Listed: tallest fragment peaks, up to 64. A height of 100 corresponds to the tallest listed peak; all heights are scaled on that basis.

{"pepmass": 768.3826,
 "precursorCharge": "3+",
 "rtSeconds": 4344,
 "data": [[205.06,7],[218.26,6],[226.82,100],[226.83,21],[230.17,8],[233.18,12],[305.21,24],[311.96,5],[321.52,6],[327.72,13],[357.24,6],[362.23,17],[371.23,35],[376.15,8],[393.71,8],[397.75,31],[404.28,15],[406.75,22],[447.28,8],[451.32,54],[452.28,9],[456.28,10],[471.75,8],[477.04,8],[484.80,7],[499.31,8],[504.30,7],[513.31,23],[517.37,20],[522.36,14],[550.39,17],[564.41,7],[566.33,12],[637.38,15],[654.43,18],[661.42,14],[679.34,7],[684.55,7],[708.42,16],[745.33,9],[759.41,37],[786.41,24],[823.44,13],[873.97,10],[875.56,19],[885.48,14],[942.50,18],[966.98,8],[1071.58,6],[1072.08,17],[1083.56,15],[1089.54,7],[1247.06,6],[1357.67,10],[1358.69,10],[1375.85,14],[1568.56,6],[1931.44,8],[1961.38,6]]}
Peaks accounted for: 305.21 tag ion, 376.15 internal PYD, 451.32 y(1), 452.28 b(1), 522.36 y(2), 566.33 b(2), 637.38 y(3), 708.42 y(4), 786.41 b(4), 885.48 b(5), 942.50 b(6), 1083.56 y(7), 1089.54 b(7)
Likeliest peptide: (tmtpro)-FNYGVGM(ox)MPYDADAK(tmtpro), strong, 95%
PTMs: a TMTpro tag on the N-terminus, oxidation on M7 and a TMTpro tag on K15 | Elemental formula: C91[13C]14H157N19[15N]4O30S2 | Explained intensity: 26% | Cleavages seen: 11 of 14 | Neutral mass: 2302.126 Da | Order not shown by the fragments: Y3-G4, P9-D11

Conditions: Enzyme: trypsin. The mass spectrometer was Orbitrap Fusion Lumos.